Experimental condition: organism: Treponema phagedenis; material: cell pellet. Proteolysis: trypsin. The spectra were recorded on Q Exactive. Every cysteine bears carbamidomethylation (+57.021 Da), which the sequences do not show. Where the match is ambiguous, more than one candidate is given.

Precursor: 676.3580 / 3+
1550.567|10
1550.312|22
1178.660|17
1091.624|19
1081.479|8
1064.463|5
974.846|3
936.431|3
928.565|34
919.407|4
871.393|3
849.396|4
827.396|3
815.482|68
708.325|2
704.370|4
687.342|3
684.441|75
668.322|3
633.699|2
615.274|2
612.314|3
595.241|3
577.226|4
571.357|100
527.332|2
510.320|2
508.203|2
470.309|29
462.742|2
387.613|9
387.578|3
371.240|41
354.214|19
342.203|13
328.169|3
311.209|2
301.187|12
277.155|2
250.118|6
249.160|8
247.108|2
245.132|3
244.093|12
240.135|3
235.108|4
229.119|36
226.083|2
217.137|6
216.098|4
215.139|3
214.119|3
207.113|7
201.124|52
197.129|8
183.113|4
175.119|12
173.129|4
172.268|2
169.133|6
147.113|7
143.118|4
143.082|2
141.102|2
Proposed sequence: DLLYTNESYLMLTVPVR - 99%
Mass error: +3.8 ppm
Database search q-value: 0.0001
Source protein: Uncharacterized protein (FUT82_10520, A0A0B7GZN1)
Precursor neutral mass: 2026.052 Da
Peak labels: int. VP-CO = 169.133; y(1) = 175.119; int. VP = 197.129; a(2) = 201.124; int. LT = 215.139; int. TN = 216.098; int. LM-CO = 217.137; int. NE-H2O = 226.083; b(2) = 229.119; int. NE = 244.093; int. LM = 245.132; int. LY-CO = 249.160; int. LY = 277.155; b(3) = 342.203; y(3)-NH3 = 354.214; y(3) = 371.240; y(4) = 470.309; int. YTNE = 508.203; y(5) = 571.357; y(6) = 684.441; y(7) = 815.482; b(7) = 849.396; b(8)-NH3 = 919.407; y(8) = 928.565; b(8) = 936.431; b(9)-H2O = 1081.479; y(9) = 1091.624; y(10) = 1178.660